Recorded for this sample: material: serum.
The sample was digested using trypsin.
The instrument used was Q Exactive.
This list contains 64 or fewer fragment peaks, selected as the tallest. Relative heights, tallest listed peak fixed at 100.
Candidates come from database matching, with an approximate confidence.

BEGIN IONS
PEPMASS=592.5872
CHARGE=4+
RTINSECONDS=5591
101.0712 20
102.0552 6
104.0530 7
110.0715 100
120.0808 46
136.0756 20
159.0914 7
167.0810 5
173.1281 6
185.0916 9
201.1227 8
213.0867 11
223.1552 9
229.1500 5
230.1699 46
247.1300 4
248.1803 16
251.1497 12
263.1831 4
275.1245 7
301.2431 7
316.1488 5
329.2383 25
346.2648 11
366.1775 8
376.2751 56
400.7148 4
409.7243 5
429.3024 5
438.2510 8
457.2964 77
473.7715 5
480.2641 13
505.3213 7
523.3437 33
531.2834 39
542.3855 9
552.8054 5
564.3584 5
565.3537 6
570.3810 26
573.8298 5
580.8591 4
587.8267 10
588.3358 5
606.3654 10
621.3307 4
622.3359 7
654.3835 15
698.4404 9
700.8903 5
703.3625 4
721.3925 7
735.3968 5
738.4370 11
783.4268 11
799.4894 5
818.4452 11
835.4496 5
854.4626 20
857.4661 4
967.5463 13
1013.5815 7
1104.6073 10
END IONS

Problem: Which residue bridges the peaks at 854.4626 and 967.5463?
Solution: Gap 113.0837: leucine or isoleucine (L/I), residue mass 113.0841.

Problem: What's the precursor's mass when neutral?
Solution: 2366.320 Da, which is the difference m/z − 1.00728 multiplied by 4.

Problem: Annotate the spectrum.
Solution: H immonium = 110.07, b2 = 457.30, y1 = 376.28, F immonium = 120.08, whole tag = 230.17, y2 = 523.34, b3 = 570.38, b1 = 329.24, Q immonium = 101.07, y5 = 854.46, y3 = 654.38, y6 = 967.55, int IH = 251.15, y4 = 783.43, y7 = 1104.61, b4 = 698.44, a3 = 542.39, int IH-28 = 223.16, int TV = 201.12, int DIH = 366.18, a1 = 301.24, M immonium = 104.05, b7 = 1013.58, int HH = 275.12, int TV-28 = 173.13, E immonium = 102.06, int TVD = 316.15, y7^2+ = 552.81, b5 = 799.49, y10^2+ = 735.40, b10^2+ = 700.89, a2 = 429.30, y12^2+ = 835.45, y8^2+ = 621.33, int HH-28 = 247.13

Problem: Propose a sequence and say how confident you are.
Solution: [TMT6plex]-VQIQTVDIHHLAEMFK[TMT6plex]
Reliability: high, 99%

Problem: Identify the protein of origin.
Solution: Apolipoprotein B (APOB, E1BNR0), residues 2262 to 2277.

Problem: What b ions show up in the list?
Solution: b1, b2, b3, b4, b5, b7 and b10.

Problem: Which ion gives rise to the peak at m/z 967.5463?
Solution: m/z 967.5463 is due to y6, that is, the last 6 residues (LAEMFK), charge 1+.